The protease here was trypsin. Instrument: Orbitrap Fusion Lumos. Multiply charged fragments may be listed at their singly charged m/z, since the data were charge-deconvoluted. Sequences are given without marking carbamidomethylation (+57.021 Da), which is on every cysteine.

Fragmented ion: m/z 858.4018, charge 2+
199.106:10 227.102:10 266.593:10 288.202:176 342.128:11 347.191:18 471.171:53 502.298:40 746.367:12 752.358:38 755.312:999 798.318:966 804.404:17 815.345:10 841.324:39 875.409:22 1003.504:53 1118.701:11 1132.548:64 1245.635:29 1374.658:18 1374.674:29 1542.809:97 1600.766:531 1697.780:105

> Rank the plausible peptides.
DPEEIEKEEQAAAEK (99%)

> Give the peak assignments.
342.128: b3
347.191: y3
471.171: b4
746.367: y7
752.358: y13^2+
875.409: y8
1003.504: y9
1132.548: y10
1245.635: y11
1374.674: y12
1600.766: y14

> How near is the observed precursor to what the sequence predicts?
The mass error is -0.4 ppm, as the calculated m/z is 858.4021.

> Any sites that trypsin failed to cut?
The number of missed sites is 1: after K7.

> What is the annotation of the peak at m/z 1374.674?
m/z: 1374.674 | Ion: y12 | Description: the last 12 residues (EIEKEEQAAAEK), charge 1+